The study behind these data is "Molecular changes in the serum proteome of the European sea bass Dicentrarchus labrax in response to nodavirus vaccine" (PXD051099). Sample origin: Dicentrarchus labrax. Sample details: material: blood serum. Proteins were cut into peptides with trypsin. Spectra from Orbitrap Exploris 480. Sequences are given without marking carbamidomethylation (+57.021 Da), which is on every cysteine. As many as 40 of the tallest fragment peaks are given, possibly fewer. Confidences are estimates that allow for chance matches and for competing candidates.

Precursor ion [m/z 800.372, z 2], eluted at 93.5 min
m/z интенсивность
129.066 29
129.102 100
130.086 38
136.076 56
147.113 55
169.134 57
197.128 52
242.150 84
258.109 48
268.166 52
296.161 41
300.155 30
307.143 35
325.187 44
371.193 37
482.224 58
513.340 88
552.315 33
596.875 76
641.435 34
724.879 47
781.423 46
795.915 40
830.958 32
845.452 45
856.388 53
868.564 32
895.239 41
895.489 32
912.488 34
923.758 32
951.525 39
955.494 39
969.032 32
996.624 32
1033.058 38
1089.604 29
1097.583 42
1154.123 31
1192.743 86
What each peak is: 147.113 (y1), 307.143 (y2), 856.388 (y7), 296.161 (b3), 482.224 (b5), 129.102 (y1-H2O), 130.086 (y1-NH3), 268.166 (a3), 300.155 (int IAD), 371.193 (int AIAD), 136.076 (Y immonium)
Sequence: (pyro)-QAIADYVAEYSVCK
Reliability: strong, 90%
Other contenders: none close
PTMs: cyclisation to pyroglutamate on the N-terminus
Molecular formula: C71H106N16O24S
Calculated mass: 1598.7287 Da
Share of listed intensity explained: 30%
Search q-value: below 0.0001
Protein: Complement component C9 (A0A8C4F532)
Protein positions: 548-561
Organism: Dicentrarchus labrax
Order not fixed by the main ion series: Q1-I3, A4-D5, Y6-V7, A8-V12